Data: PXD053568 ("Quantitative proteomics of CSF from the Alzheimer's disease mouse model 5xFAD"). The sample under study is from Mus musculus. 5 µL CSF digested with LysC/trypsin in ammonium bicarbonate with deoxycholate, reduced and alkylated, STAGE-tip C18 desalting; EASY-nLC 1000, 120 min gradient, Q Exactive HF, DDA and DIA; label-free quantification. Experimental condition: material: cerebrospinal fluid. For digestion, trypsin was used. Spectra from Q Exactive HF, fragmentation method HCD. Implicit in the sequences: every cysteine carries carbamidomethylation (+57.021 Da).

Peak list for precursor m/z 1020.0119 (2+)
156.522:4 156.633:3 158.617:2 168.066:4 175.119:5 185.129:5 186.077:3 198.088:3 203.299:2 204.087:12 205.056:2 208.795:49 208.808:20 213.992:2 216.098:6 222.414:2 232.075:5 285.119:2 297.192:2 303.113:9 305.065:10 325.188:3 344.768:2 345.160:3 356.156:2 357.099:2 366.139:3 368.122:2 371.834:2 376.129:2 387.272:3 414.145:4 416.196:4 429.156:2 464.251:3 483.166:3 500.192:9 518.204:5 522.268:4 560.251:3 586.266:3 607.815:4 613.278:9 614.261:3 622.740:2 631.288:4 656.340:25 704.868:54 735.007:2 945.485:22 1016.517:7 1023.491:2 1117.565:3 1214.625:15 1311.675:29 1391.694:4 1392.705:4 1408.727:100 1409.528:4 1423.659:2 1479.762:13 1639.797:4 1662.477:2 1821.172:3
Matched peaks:
175.119  y1 +R
387.272  y3 +LV
945.485  y8
1016.517  y9 +A
1117.565  y10 +T
1214.625  y11 +P
607.815  y11++
1311.675  y12 +P
656.340  y12++
1408.727  y13 +P
704.868  y13++
1479.762  y14 +A
1639.797  y15 +C
185.129  b2 +AL
560.251  b5 +SQC
631.288  b6 +A
1023.491  b10
1391.694  y13-NH3
613.278  b6-H2O
614.261  b6-NH3
198.088  internal-SQ-H2O
216.098  internal-SQ
232.075  internal-CA
376.129  internal-SQC
464.251  internal-PPPTA
1392.705  y13-NH3 M+1
Proposed peptides: {"ALSQCAPPPTAPACTELVR": 0.99}
Elemental formula: C86H143N25O28S2
Calculated monoisotopic mass: 2037.9976 Da
Matched intensity: 63%
Backbone bonds with an ion: 11 of 18
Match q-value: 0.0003
Source protein: Insulin-like growth factor-binding protein 3 (Igfbp3, P47878)
Species: Mus musculus
Neutral mass: 2038.009 Da